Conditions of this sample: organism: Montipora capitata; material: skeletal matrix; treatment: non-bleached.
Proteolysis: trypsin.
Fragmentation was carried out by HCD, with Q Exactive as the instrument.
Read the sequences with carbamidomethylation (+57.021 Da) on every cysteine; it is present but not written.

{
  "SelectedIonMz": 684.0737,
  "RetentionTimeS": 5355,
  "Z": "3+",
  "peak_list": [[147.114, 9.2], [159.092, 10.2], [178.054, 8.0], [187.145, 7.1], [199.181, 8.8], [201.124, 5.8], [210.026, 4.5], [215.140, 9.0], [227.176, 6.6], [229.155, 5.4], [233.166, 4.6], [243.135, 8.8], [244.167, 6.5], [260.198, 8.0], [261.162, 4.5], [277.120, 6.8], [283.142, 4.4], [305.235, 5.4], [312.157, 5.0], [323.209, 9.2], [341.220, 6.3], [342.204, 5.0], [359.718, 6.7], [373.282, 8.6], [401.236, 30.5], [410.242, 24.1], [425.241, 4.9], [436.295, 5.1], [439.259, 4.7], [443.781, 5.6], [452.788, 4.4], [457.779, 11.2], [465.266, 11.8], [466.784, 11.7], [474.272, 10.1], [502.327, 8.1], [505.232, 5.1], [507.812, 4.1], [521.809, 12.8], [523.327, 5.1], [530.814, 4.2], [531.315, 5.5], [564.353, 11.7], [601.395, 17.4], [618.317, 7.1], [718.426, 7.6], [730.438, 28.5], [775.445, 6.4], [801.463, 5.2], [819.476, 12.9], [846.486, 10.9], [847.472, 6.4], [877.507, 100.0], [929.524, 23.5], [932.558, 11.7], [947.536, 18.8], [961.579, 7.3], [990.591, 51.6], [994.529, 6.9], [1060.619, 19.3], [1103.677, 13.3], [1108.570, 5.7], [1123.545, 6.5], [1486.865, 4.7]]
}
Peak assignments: 147.114: y(1) +K; 260.198: y(2) +L; 373.282: y(3) +L; 187.145: y(3) 2+; 502.327: y(4) +E; 601.395: y(5) +V; 730.438: y(6) +E; 877.507: y(7) +F; 439.259: y(7) 2+; 990.591: y(8) +I; 1103.677: y(9) +L; 1486.865: y(14); 961.579: y(18) 2+; 564.353: b(6); 718.426: b(8) +PG; 359.718: b(8) 2+; 775.445: b(9) +G; 846.486: b(10) +A; 947.536: b(11) +T; 474.272: b(11) 2+; 1060.619: b(12) +L; 530.814: b(12) 2+; 929.524: b(11)-H2O; 465.266: b(11)-H2O 2+; 521.809: b(12)-H2O 2+; 199.181: internal LI-CO; 215.140: internal TL; 227.176: internal LI; 233.166: internal IF-CO; 243.135: internal EL; 261.162: internal IF; 277.120: internal FE; 283.142: internal PGGA; 323.209: internal PPK; 342.204: internal VEL; 436.295: internal PPKI; 505.232: internal FEVE; 531.315: b(12) 2+ M+1
Peptide: GAPPKIPGGATLIFEVELLK
Match probability: 0.99
Alternatives: n/a
PTMs: none
Formula: C97H160N22O26
Monoisotopic mass: 2049.1874 Da
Mass error: +5.8 ppm
Explained intensity: 69%
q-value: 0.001